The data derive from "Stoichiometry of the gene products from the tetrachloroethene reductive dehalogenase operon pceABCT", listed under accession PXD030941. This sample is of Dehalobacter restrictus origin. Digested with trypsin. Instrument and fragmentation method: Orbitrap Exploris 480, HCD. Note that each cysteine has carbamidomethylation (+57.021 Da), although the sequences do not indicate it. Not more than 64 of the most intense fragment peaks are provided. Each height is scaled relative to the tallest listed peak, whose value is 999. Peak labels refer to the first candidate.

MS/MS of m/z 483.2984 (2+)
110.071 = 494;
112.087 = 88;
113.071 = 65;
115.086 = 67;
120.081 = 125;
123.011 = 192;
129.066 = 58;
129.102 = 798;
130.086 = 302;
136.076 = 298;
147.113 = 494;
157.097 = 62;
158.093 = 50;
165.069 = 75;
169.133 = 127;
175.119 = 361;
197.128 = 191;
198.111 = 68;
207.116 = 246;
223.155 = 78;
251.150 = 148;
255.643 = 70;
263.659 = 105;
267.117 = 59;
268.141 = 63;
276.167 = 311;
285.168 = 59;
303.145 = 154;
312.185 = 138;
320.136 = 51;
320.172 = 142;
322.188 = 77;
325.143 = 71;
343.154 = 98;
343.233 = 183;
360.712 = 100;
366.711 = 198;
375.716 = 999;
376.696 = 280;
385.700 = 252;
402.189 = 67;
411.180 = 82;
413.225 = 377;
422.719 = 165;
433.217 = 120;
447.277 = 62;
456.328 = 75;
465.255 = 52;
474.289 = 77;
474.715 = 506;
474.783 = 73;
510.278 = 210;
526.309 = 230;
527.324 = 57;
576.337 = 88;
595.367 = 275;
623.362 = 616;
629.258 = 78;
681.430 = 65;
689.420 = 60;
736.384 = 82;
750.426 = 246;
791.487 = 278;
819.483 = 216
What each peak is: y1 (147.113), y3 (343.233), y6 (681.430), b2 (285.168), b4 (510.278), b4^2 (255.643), b5 (623.362), b5^2 (312.185), b6^2 (360.712), b7 (819.483), y1-H2O (129.102), y1-NH3 (130.086), b2-NH3 (268.141), a5 (595.367), a7 (791.487), precursor-H2O^2 (474.289), precursor-NH3^2 (474.783), Imm-R-NH3 (112.087)
Interpretation: QRPQLPVK
Estimated confidence: probable
Mods: none
Calculated monoisotopic mass: 964.5818 Da
Intensity explained: 34%
Bonds covered: 5 of 7
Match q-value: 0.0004